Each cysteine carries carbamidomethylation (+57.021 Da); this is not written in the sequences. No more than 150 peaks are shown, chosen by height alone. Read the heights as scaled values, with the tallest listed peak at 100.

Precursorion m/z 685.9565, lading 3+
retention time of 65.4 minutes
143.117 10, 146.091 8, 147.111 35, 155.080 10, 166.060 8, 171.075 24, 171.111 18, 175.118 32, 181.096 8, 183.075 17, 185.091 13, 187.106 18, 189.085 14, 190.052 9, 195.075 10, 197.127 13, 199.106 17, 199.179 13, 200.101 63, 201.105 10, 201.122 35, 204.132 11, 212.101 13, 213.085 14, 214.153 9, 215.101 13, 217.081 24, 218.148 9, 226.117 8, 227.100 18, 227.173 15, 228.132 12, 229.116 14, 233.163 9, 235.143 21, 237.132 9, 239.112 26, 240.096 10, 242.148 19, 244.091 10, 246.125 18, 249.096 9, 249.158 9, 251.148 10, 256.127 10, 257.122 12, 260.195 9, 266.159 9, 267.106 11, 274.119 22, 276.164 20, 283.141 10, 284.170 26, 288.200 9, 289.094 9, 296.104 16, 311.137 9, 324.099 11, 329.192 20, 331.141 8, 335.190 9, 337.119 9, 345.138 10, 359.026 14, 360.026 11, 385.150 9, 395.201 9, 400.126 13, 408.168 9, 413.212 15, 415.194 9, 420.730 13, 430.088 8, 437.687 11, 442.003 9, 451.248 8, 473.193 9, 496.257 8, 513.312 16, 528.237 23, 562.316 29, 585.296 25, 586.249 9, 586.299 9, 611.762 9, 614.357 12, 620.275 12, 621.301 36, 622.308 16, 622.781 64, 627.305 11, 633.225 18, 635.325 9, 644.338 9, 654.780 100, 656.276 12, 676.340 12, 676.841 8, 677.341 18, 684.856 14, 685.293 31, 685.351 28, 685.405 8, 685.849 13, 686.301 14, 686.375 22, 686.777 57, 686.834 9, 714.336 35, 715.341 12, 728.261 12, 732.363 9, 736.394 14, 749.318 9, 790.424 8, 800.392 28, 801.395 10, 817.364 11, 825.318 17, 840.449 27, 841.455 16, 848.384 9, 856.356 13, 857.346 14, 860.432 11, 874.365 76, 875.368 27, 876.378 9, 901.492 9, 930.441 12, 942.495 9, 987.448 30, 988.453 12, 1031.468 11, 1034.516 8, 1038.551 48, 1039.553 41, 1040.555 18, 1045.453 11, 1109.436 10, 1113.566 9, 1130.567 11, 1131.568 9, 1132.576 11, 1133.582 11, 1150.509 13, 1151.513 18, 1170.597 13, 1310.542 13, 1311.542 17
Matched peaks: 147.111 y1 +K | 284.170 y2 +H | 413.212 y3 +E | 528.237 y4 +D | 627.305 y5 +V | 714.336 y6 +S | 874.365 y7 +C | 437.687 y7^2 | 987.448 y8 +L | 1150.509 y9 +Y | 1310.542 y10 +C | 856.356 y13^2 +QCI | 217.081 b2 +TD | 345.138 b3 +Q | 473.193 b4 +Q | 633.225 b5 +C | 266.159 y2-H2O | 395.201 y3-H2O | 857.346 y7-NH3 | 189.085 a2 | 715.341 y6 13C | 875.368 y7 13C | 876.378 y7 13C2 | 988.453 y8 13C | 1151.513 y9 13C | 1311.542 y10 13C
Hits:
#1 TDQQCICYLCSVDEHK - 0.65
#2 TDQQCICYICSVDEHK - 0.30
Mass alone cannot separate the I and L versions.
Neutral mass: 2054.848 Da

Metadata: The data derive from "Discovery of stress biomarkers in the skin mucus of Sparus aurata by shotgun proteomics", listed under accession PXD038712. Sample: Sparus aurata. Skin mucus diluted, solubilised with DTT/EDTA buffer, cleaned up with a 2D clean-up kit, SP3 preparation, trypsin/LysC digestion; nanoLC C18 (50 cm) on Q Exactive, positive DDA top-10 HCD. Proteolysis: trypsin. Instrument used: Q Exactive.